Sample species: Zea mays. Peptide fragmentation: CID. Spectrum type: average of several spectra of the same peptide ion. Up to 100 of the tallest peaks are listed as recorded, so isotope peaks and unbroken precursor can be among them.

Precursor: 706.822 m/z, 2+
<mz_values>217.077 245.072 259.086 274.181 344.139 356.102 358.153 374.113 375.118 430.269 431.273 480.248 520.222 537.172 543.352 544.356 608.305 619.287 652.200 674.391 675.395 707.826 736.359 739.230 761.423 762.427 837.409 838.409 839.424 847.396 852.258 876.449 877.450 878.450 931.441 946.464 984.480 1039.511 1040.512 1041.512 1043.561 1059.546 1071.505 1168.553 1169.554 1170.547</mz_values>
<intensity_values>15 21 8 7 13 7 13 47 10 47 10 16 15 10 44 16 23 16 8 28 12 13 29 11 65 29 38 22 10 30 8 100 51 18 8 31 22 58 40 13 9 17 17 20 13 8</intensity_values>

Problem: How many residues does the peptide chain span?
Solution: Peptide length = 12 residues.

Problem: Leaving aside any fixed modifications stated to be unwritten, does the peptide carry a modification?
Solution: No, nothing to report.

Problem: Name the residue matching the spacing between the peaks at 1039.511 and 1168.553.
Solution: Difference 129.042, in line with glutamate (E) (residue mass 129.043).

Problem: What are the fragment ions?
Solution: y2 274.181, y4 430.269, y5 543.352, y6 674.391, y7 761.423, y8 876.449, y9 1039.511, y10 1168.553, b2 245.072, b3 374.113, b4 537.172, b5 652.200, b6 739.230, b3-18 356.102, b7-18 852.258, a2 217.077, internal-EE 259.086, b3 iso1 375.118, y4 iso1 431.273, y5 iso1 544.356, y6 iso1 675.395, y7 iso1 762.427, y8 iso1 877.450, y8 iso2 878.450, y9 iso1 1040.512, y9 iso2 1041.512, y10 iso1 1169.554, y10 iso2 1170.547

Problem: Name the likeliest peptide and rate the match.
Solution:
1. DEEYDSMLGVVR (99%)

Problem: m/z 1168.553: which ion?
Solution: The peak at m/z 1168.553 comes from y10, that is, the last 10 residues (EYDSMLGVVR), charge 1+.

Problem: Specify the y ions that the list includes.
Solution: y2, y4, y5, y6, y7, y8, y9 and y10.

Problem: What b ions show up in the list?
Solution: b2, b3, b4, b5 and b6.